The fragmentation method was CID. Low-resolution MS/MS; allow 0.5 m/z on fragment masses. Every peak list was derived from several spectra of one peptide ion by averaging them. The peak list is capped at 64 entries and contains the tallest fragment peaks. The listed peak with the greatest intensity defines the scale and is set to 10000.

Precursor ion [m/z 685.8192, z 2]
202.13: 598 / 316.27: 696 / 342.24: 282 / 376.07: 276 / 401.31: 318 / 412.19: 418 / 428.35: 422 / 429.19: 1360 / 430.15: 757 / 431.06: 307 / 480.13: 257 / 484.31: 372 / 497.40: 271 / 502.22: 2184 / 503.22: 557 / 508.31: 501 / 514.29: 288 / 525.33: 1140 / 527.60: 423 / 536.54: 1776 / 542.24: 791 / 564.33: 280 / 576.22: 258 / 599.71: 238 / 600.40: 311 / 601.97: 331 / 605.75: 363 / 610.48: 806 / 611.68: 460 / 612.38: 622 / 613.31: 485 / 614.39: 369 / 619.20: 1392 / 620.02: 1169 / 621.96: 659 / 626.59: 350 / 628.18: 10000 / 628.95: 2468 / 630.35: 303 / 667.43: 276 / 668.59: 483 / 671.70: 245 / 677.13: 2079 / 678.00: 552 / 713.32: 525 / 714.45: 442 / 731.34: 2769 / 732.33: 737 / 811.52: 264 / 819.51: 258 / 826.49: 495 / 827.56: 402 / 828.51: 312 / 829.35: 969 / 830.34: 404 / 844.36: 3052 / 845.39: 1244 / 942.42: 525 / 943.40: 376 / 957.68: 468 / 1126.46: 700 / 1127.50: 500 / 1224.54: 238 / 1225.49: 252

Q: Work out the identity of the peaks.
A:
844.36	y8-H3PO4
731.34	y7-H3PO4
502.22	y5-H3PO4
677.13	prec-H2O²⁺
536.54	y10-H3PO4²⁺
429.19	b4
845.39	y8-H3PO4+i
525.33	b5-NH3
829.35	y7
542.24	b5
732.33	y7-H3PO4+i
1126.46	b11-H3PO4
202.13	b2
503.22	y5-H3PO4+i
942.42	y8
1127.50	b11-H3PO4+i
957.68	y9-H3PO4
412.19	b4-NH3
830.34	y7+i
943.40	y8+i
401.31	a4
828.51	b8
630.35	y6-H3PO4
514.29	a5
376.07	y3
811.52	b8-NH3
1224.54	b11

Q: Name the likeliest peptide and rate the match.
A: SNNLITKGS[Phospho]NDK
Certainty: 0.98

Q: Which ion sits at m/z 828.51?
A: m/z 828.51 represents b8, namely the first 8 residues (SNNLITKG), charge 1+.

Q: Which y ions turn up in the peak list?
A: y3, y7 and y8.

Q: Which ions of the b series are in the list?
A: b2, b4, b5, b8 and b11.

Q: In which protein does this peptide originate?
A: Putative amino acid transporter AAT1 (AAT1, C6KTD0), residues 105 to 116.